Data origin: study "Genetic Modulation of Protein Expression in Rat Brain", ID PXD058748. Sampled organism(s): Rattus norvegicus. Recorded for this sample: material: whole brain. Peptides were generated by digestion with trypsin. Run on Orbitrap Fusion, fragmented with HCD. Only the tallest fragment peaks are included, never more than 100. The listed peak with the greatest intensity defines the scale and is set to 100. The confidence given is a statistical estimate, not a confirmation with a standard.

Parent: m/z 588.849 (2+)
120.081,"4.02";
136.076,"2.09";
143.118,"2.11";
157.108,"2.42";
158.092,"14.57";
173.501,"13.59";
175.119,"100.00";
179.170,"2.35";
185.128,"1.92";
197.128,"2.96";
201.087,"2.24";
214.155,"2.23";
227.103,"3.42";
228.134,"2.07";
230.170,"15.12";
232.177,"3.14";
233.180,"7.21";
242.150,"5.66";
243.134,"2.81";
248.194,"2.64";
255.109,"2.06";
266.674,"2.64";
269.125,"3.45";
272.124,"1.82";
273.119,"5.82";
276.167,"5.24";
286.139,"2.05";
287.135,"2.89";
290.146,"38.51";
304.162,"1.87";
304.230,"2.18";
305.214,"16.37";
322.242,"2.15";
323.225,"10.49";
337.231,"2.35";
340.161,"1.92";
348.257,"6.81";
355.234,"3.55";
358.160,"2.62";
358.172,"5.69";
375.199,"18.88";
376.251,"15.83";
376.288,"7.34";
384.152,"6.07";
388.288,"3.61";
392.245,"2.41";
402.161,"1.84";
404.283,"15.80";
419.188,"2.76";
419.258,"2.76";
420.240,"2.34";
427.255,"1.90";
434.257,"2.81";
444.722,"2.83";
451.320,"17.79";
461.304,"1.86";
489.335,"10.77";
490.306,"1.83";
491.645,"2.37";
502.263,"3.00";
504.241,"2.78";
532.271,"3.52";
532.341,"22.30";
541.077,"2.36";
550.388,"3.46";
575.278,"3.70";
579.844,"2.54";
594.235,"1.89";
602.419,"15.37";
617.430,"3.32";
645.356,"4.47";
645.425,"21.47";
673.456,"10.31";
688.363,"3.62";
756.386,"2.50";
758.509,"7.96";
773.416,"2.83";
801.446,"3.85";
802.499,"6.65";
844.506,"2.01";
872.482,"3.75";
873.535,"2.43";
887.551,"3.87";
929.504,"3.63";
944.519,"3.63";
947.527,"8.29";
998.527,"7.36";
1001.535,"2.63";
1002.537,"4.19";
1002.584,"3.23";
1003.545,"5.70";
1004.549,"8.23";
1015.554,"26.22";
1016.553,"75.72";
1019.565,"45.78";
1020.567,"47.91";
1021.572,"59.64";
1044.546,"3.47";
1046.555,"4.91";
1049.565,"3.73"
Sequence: [TMTpro]-VQLIEDR [high, 98%]
Modified residues: a TMTpro tag on the N-terminus
Formula: C45[13C]7H90N12[15N]2O16
Theoretical neutral mass: 1175.6835 Da
Share of listed intensity explained: 33%
Cleavages seen: 6 of 6
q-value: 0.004
Residues the ladder does not order: none
Annotated peaks: y1-18 = 157.108, y1-17 = 158.092, y1 = 175.119, y2-17 = 273.119, y2 = 290.146, intact tag = 305.214, int. QLI = 355.234, int. IED = 358.160, a1 = 376.288, y3-17 = 402.161, b1 = 404.283, y3 = 419.188, y4 = 532.271, b2 = 532.341, precursor-18^2 = 579.844, a3 = 617.430, y5 = 645.356, b3 = 645.425, y6-17 = 756.386, b4 = 758.509, y6 = 773.416, b5 = 887.551, b6 = 1002.584